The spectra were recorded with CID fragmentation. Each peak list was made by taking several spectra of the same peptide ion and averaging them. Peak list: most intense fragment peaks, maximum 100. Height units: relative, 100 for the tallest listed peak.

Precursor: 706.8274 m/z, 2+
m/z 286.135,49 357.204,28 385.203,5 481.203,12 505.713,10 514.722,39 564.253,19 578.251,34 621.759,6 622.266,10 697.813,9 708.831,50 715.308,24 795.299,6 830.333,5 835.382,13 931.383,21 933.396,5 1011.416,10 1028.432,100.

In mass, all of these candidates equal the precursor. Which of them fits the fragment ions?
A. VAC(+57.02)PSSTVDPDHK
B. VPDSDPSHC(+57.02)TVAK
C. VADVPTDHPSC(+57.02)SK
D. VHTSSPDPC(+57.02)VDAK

Best fit: C
Tally of matched b and y ions: 1 for A, 1 for B, 12 for C and 0 for D.

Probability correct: 99%
Explained peaks: 286.14 [b3], 357.20 [a4], 385.20 [b4], 481.20 [y4], 505.71 [y9-H2O++], 514.72 [y9++], 564.25 [y10++], 578.25 [y5], 621.76 [y11++], 697.81 [precursor-H2O++], 715.31 [y6], 830.33 [y7], 835.38 [b8], 931.38 [y8], 1011.42 [y9-NH3], 1028.43 [y9]